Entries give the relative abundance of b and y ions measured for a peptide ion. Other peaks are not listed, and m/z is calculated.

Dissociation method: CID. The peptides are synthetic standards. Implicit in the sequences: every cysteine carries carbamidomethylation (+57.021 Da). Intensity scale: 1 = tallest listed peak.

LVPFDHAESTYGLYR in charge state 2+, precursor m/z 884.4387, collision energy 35
310.213; 0.003 <b3>
338.182; 0.008 <y2>
430.219; 0.007 <y7^2>
451.266; 0.004 <y3>
455.227; 0.004 <b8^2>
457.281; 0.004 <b4>
508.288; 0.010 <y4>
530.259; 0.003 <y9^2>
549.267; 0.002 <b10^2>
572.308; 0.003 <b5>
598.788; 0.019 <y10^2>
630.798; 0.005 <b11^2>
656.302; 0.035 <y11^2>
659.309; 0.007 <b12^2>
671.351; 0.014 <y5>
709.367; 0.018 <b6>
715.851; 0.008 <b13^2>
729.836; 0.010 <y12^2>
772.399; 0.016 <y6>
778.362; 1.000 <y13^2>
780.404; 0.037 <b7>
797.383; 0.013 <b14^2>
827.897; 0.031 <y14^2>
859.431; 0.044 <y7>
909.446; 0.014 <b8>
988.473; 0.048 <y8>
996.479; 0.007 <b9>
1059.510; 0.045 <y9>
1097.526; 0.011 <b10>
1196.569; 0.039 <y10>
1260.589; 0.006 <b11>
1311.596; 0.018 <y11>
1317.611; 0.003 <b12>
1430.695; 0.005 <b13>
1458.665; 0.007 <y12>
1555.718; 0.024 <y13>
1593.758; 0.008 <b14>

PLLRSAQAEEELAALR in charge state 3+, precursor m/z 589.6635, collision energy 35
175.119; 0.039 <y1>
211.144; 0.050 <b2>
215.642; 0.005 <y4^2>
240.668; 0.045 <b4^2>
272.184; 0.020 <y5^2>
284.184; 0.009 <b5^2>
288.203; 0.165 <y2>
319.703; 0.014 <b6^2>
324.228; 0.034 <b3>
336.706; 0.006 <y6^2>
359.240; 0.514 <y3>
383.732; 0.225 <b7^2>
401.227; 0.037 <y7^2>
419.251; 0.122 <b8^2>
430.277; 1.000 <y4>
465.748; 0.029 <y8^2>
480.329; 0.092 <b4>
483.772; 0.402 <b9^2>
501.267; 0.044 <y9^2>
543.361; 0.571 <y5>
548.293; 0.428 <b10^2>
565.296; 0.050 <y10^2>
567.361; 0.042 <b5>
600.815; 0.005 <y11^2>
612.815; 0.634 <b11^2>
638.398; 0.110 <b6>
644.331; 0.014 <y12^2>
669.357; 0.722 <b12^2>
672.404; 0.473 <y6>
704.875; 0.244 <b13^2>
722.381; 0.068 <y13^2>
740.394; 0.245 <b14^2>
766.457; 0.250 <b7>
778.923; 0.612 <y14^2>
796.936; 0.073 <b15^2>
801.446; 0.480 <y7>
835.465; 0.140 <y15^2>
837.494; 0.183 <b8>
930.489; 0.138 <y8>
966.537; 0.177 <b9>
1001.526; 0.091 <y9>
1095.579; 0.042 <b10>
1129.585; 0.005 <y10>
1200.622; 0.003 <y11>
1224.622; 0.057 <b11>
1287.654; 0.002 <y12>
1337.706; 0.001 <b12>
1443.755; 0.001 <y13>
1479.780; 0.001 <b14>

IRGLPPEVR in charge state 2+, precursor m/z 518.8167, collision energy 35
175.119; 0.097 <y1>
220.653; 0.001 <b4^2>
269.179; 0.007 <b5^2>
270.192; 0.050 <b2>
274.187; 0.709 <y2>
299.171; 0.012 <y5^2>
317.705; 0.010 <b6^2>
327.214; 0.017 <b3>
382.227; 0.012 <b7^2>
384.224; 0.002 <y7^2>
403.230; 0.007 <y3>
431.761; 0.034 <b8^2>
440.298; 0.092 <b4>
462.275; 0.070 <y8^2>
500.283; 0.084 <y4>
537.351; 0.026 <b5>
597.336; 0.162 <y5>
634.404; 0.021 <b6>
710.420; 0.021 <y6>
763.446; 1.000 <b7>
767.441; 0.212 <y7>
862.515; 0.138 <b8>
923.542; 0.004 <y8>